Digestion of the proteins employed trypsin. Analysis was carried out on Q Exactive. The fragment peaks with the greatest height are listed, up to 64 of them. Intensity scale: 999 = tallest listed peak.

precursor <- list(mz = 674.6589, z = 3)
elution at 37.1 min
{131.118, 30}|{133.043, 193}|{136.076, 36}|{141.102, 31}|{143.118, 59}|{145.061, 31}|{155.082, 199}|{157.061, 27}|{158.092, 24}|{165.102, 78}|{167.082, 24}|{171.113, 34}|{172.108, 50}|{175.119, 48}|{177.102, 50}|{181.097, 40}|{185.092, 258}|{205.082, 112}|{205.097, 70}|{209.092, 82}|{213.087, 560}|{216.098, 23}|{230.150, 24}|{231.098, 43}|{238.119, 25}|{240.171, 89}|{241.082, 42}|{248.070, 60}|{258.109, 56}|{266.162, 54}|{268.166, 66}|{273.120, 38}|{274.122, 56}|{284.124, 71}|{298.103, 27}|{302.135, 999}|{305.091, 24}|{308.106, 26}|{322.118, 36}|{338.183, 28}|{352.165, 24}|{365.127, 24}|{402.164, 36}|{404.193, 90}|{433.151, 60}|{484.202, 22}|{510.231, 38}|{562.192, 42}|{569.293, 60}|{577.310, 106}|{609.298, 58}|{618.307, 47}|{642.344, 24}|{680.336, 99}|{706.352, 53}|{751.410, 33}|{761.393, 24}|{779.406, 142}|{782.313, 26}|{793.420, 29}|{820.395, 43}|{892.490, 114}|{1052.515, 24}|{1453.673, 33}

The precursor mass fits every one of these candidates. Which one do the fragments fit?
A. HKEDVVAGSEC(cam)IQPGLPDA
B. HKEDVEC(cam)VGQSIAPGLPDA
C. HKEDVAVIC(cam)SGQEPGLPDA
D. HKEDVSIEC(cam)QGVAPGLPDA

It's C: HKEDVAVIC(cam)SGQEPGLPDA. Matches among the b and y ions: 9 for A, 7 for B, 11 for C and 7 for D.

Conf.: 0.99
Fragment assignments: {"133.043": "C(cam) immonium", "205.082": "y2", "266.162": "b2", "268.166": "int(PGL)", "273.120": "int(SGQ)", "284.124": "y3-H2O", "302.135": "y3", "305.091": "int(C(cam)SG)", "402.164": "int(SGQE)", "433.151": "int(C(cam)SGQ)", "510.231": "b4", "569.293": "y6", "609.298": "b5", "680.336": "b6", "751.410": "a7", "761.393": "b7-H2O", "779.406": "b7", "892.490": "b8", "1052.515": "b9", "1453.673": "b13"}